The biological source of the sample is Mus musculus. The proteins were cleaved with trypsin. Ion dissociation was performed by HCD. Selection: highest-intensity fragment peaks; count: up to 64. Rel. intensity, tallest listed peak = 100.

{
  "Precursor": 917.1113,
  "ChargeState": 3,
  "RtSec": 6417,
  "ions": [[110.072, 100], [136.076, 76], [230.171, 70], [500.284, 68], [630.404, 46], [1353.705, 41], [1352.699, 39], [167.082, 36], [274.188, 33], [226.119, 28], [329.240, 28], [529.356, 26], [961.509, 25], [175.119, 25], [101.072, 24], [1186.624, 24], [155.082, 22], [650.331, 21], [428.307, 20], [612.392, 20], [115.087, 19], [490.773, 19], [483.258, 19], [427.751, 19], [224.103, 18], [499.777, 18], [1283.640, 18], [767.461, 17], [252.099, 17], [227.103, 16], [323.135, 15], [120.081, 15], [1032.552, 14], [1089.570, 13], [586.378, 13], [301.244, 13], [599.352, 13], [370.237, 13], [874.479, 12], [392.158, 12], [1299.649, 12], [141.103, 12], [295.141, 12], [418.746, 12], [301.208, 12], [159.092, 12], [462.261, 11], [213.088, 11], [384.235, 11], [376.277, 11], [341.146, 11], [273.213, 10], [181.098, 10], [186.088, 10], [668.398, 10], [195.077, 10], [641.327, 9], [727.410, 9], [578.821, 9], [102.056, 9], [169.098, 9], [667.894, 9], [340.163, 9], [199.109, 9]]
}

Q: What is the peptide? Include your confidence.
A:
  [+229.1629]-VVTTHSSGWDPS[+79.9663]PGASFQVPEVR: 0.98

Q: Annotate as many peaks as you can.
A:
- imm. H, 110.072
- tag ion, 230.171
- y4, 500.284
- b4, 630.404
- y13-98 M+1, 1353.705
- y13-98, 1352.699
- y2, 274.188
- internal PGA, 226.119
- b1, 329.240
- b3, 529.356
- y8, 961.509
- y1, 175.119
- imm. Q, 101.072
- y11, 1186.624
- internal PG, 155.082
- b10^2, 650.331
- b2, 428.307
- b4-18, 612.392
- b8-18^2, 490.773
- y4-17, 483.258
- b6^2, 427.751
- b8^2, 499.777
- b5, 767.461
- internal PE, 227.103
- imm. F, 120.081
- y9, 1032.552
- y10, 1089.570
- a1, 301.244
- y5, 599.352
- y7, 874.479
- b10, 1299.649
- b6-18^2, 418.746
- imm. W, 159.092
- b7-18^2, 462.261
- internal DP, 213.088
- b5^2, 384.235
- b10-18^2, 641.327
- y6, 727.410
- imm. E, 102.056
- internal TTH, 340.163
- internal PE-28, 199.109

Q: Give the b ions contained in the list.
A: b1, b2, b3, b4, b5, b6, b8 and b10.

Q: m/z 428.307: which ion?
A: The m/z 428.307 peak is b2, meaning the first 2 residues (VV), charge 1+.

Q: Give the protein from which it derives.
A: MAP6 domain-containing protein 1 (Map6d1, Q14BB9), residues 149 to 171.